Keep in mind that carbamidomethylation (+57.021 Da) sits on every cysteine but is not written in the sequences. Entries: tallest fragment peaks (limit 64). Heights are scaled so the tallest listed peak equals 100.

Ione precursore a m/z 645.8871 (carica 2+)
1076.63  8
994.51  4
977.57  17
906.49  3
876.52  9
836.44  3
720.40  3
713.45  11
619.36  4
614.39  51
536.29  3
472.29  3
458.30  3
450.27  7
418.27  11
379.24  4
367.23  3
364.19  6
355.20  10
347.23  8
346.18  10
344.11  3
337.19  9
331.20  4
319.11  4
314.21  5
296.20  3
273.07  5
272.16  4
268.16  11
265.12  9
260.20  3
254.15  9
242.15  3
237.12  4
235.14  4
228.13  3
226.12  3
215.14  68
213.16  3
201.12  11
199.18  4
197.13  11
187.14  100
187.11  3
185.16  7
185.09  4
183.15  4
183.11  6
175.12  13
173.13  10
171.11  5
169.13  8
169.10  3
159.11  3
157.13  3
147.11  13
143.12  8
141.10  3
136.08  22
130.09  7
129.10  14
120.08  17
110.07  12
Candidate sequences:
  TLVTYVPVASIK | almost certain
Modified residues: none
Chemical formula: C61H103N13O17
Precursor mass error: +0.1 ppm
Matched intensity: 76%
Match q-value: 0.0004
Cleavage: one end was not made by the enzyme
Identified fragments:
1076.63  8 <y10>
994.51  4 <?>
977.57  17 <y9>
906.49  3 <?>
876.52  9 <y8>
836.44  3 <?>
720.40  3 <?>
713.45  11 <y7>
619.36  4 <?>
614.39  51 <y6>
536.29  3 <?>
472.29  3 <?>
458.30  3 <?>
450.27  7 <?>
418.27  11 <y4>
379.24  4 <?>
367.23  3 <VPVA internal>
364.19  6 <VTY internal>
355.20  10 <PVAS internal>
347.23  8 <y3>
346.18  10 <VTY-H2O internal>
344.11  3 <?>
337.19  9 <?>
331.20  4 <?>
319.11  4 <?>
314.21  5 <b3>
296.20  3 <b3-H2O>
273.07  5 <?>
272.16  4 <ASI internal>
268.16  11 <PVA internal>
265.12  9 <TY internal>
260.20  3 <y2>
254.15  9 <ASI-H2O internal>
242.15  3 <?>
237.12  4 <TY-CO internal>
235.14  4 <?>
228.13  3 <?>
226.12  3 <?>
215.14  68 <b2>
213.16  3 <LV internal>
201.12  11 <VT internal>
199.18  4 <?>
197.13  11 <b2-H2O>
187.14  100 <a2>
187.11  3 <?>
185.16  7 <LV-CO internal>
185.09  4 <?>
183.15  4 <?>
183.11  6 <VT-H2O internal>
175.12  13 <?>
173.13  10 <VT-CO internal>
171.11  5 <VA internal>
169.13  8 <?>
169.10  3 <?>
159.11  3 <?>
157.13  3 <?>
147.11  13 <y1>
143.12  8 <VA-CO internal>
141.10  3 <?>
136.08  22 <Imm-Y>
130.09  7 <y1-NH3>
129.10  14 <y1-H2O>
120.08  17 <?>
110.07  12 <?>

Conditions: Species in the dataset: Spodoptera frugiperda and Trichoplusia ni. Recorded for this sample: strain: Sf21; material: cells; extract: tryptic peptides, high pH reversed-phase prefractionated; method: MaxQuant Andromeda peak list, HCD FTMS. Peptides were produced with trypsin as the protease. Where isotope peaks gave a fragment's charge, it was converted to its singly charged m/z.